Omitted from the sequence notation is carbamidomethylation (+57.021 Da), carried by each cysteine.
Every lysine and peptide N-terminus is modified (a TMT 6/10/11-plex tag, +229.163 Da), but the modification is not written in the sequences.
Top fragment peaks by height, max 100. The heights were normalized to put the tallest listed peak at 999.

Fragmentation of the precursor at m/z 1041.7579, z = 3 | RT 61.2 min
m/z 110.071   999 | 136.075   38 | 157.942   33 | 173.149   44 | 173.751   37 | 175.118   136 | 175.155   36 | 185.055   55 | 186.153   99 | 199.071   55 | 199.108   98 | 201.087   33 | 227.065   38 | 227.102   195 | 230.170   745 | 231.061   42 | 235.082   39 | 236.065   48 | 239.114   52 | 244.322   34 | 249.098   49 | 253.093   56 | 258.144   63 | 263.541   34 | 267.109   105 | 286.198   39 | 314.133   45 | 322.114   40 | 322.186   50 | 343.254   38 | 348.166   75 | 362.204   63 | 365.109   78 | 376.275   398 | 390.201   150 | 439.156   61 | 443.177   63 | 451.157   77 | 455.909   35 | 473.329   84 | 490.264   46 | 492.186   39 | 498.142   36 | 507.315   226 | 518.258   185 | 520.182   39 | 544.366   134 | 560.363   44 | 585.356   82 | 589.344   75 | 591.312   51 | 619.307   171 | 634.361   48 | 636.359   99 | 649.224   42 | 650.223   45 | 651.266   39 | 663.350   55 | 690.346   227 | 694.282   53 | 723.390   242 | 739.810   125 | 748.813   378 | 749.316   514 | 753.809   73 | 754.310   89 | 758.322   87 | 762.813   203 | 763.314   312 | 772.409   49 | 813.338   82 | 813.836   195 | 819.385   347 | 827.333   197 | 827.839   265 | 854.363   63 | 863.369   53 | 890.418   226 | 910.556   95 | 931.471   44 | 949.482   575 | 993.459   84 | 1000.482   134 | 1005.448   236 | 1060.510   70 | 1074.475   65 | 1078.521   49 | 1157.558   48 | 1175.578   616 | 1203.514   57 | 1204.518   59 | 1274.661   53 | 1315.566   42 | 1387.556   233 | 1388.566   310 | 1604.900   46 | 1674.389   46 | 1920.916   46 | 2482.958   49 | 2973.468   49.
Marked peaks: 376.275 (y(1)); 507.315 (y(2)); 636.359 (y(3)); 723.390 (y(4)); 949.482 (y(6)); 1078.521 (y(7)); 1175.578 (y(8)); 1274.661 (y(9)); 390.201 (b(1)); 518.258 (b(2)); 619.307 (b(3)); 690.346 (b(4)); 819.385 (b(5)); 890.418 (b(6)); 1005.448 (b(7)); 931.471 (y(6)-18); 1060.510 (y(7)-18); 1157.558 (y(8)-18); 1074.475 (b(8)-98); 1203.514 (b(9)-98); 490.264 (a(2)); 591.312 (a(3)); 199.108 (internal PE-28); 201.087 (internal AE); 227.102 (internal PE); 239.114 (internal HE-28); 249.098 (internal HE-18); 253.093 (internal DH); 267.109 (internal HE); 314.133 (internal PES); 443.177 (internal EPES); 110.071 (immonium H); 230.170 (intact tag); 1204.518 (b(9)-98 isotope)
Candidate: CQTAEADS(+79.97)ES(+79.97)DHEVPEPESEMK (99%)
Mods: phosphorylation on S8 and phosphorylation on S10; Share of listed intensity explained: 53%; Backbone bonds with an ion: 15 of 21; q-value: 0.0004; Protein match: Condensin complex subunit 3 (NCAPG, Q9BPX3); Location: 966-987; Taxon: Homo sapiens; Observed mass: 3122.252 Da

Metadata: The sample originates from Homo sapiens. Peptides were produced with trypsin as the protease. The mass spectrometer was Q Exactive.